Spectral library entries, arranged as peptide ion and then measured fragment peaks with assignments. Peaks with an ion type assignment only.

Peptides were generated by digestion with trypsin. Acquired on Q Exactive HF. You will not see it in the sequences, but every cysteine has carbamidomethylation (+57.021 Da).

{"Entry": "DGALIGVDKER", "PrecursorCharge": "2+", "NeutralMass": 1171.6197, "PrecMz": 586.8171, "mz_array": [173.055, 175.118, 244.091, 329.180, 357.175, 408.730, 432.254, 465.272, 529.302, 547.282, 646.351, 703.370, 816.453, 929.535], "intensity_array": [15, 13, 80, 5, 39, 14, 11, 9, 6, 10, 4, 100, 51, 10], "assignment": ["b2", "y1", "b3", "a4", "b4", "y7++", "y3", "y8++", "y10++", "y4", "y5", "y6", "y7", "y8"]}
Confidence in the match: almost certain

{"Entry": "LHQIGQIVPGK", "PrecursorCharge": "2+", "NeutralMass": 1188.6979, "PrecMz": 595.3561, "mz_array": [147.112, 204.133, 223.154, 242.149, 251.149, 301.185, 379.207, 400.253, 538.812, 677.371, 790.453, 889.521, 939.559], "intensity_array": [19, 7, 6, 6, 50, 100, 22, 3, 6, 9, 12, 15, 6], "assignment": ["y1", "y2", "a2", "internal-QI", "b2", "y3", "b3", "y4", "y10++", "b6", "b7", "b8", "y9"]}
Confidence in the match: almost certain

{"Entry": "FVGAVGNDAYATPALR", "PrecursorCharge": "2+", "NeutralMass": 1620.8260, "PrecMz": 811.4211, "mz_array": [175.118, 219.148, 228.133, 247.142, 304.164, 347.207, 375.201, 456.291, 557.337, 628.372, 791.437, 862.473, 977.505, 1091.547, 1148.564, 1247.632, 1375.685], "intensity_array": [24, 31, 11, 16, 32, 15, 35, 39, 13, 24, 26, 33, 15, 16, 100, 29, 23], "assignment": ["y1", "a2", "internal-VGA", "b2", "b3", "a4", "b4", "y4", "y5", "y6", "y7", "y8", "y9", "y10", "y11", "y12", "y14"]}
Confidence in the match: almost certain

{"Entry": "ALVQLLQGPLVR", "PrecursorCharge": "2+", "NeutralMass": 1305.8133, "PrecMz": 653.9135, "mz_array": [157.133, 175.118, 185.127, 185.164, 213.159, 228.133, 242.149, 284.196, 341.216, 412.253, 484.322, 525.336, 541.343, 669.401, 782.485, 895.567, 1023.626, 1122.703], "intensity_array": [41, 56, 72, 11, 5, 39, 10, 16, 5, 5, 6, 11, 94, 86, 100, 83, 50, 5], "assignment": ["a2", "y1", "b2", "internal-LV-CO", "internal-LV", "internal-VQ", "internal-QL", "b3", "internal-LVQ", "b4", "y4", "b5", "y5", "y6", "y7", "y8", "y9", "y10"]}
Confidence in the match: almost certain

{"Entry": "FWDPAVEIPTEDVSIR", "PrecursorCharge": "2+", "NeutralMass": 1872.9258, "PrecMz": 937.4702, "mz_array": [169.096, 175.118, 201.122, 229.117, 268.164, 284.122, 306.157, 334.153, 397.206, 449.180, 474.301, 510.290, 916.469, 1029.553, 1158.598, 1257.665, 1425.750, 1540.781], "intensity_array": [14, 23, 11, 7, 14, 13, 7, 6, 24, 13, 11, 8, 100, 23, 41, 16, 25, 8], "assignment": ["internal-PA", "y1", "internal-SI", "internal-VE", "internal-PAV", "internal-DPA", "a2", "b2", "internal-PAVE", "b3", "y4", "internal-PAVEI", "y8", "y9", "y10", "y11", "y13", "y14"]}
Confidence in the match: almost certain